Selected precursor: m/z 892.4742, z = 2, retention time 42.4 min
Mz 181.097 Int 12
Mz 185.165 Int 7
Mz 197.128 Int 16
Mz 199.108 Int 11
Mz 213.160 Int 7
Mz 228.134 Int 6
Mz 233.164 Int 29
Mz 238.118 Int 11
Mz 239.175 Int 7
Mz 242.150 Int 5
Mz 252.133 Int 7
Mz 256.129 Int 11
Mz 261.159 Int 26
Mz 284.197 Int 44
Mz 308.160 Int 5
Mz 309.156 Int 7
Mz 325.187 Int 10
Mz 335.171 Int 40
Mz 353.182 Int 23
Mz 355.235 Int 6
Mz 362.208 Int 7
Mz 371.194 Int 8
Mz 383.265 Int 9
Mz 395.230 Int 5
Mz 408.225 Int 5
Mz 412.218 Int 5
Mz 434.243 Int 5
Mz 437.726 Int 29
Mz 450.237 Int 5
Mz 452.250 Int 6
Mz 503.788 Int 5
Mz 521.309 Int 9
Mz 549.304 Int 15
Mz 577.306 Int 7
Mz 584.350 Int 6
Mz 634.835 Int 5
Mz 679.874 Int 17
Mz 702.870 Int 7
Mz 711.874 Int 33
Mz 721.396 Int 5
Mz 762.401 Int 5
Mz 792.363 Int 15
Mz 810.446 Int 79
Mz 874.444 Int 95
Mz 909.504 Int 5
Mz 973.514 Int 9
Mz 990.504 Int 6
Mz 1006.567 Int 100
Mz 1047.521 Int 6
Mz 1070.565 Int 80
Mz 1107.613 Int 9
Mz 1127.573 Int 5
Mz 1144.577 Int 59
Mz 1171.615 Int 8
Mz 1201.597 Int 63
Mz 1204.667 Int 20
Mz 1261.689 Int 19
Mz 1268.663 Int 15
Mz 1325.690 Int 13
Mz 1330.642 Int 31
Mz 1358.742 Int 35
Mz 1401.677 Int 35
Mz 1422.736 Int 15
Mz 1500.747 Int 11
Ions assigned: 874.444 -> y7+, 973.514 -> y8+ +V, 1070.565 -> y9+ +P, 1171.615 -> y10+ +T, 1268.663 -> y11+ +P, 634.835 -> y11++, 1325.690 -> y12+ +G, 1422.736 -> y13+ +P, 711.874 -> y13++, 762.401 -> y14++ +T, 261.159 -> b2+ +LF, 362.208 -> b3+ +T, 584.350 -> y5-CH4SO+, 810.446 -> y7-CH4SO+, 1006.567 -> y9-CH4SO+, 1107.613 -> y10-CH4SO+, 577.306 -> y10-H2O++, 1204.667 -> y11-CH4SO+, 1261.689 -> y12-CH4SO+, 1358.742 -> y13-CH4SO+, 679.874 -> y13-CH4SO++, 702.870 -> y13-H2O++, 233.164 -> a2+, 238.118 -> int TPG-H2O, 252.133 -> int PGP, 256.129 -> int TPG, 353.182 -> int TPGP, 395.230 -> int PTPV, 450.237 -> int PGPTP, 549.304 -> int PGPTPV
Putative IDs:
1. LFTPGPTPVPENVM(ox)LR: leaning, 70%
2. LFTPGPTPVP(ox)ENVMLR: doubtful, 5%
The fragments leave the site open.
Observed mass: 1782.934 Da

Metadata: Organism(s): Chlorobaculum tepidum TLS. Sample conditions: material: extracellular sulfur globules; time: 20 hours post incubation. The proteins had been digested by trypsin. Fragmentation was done with HCD.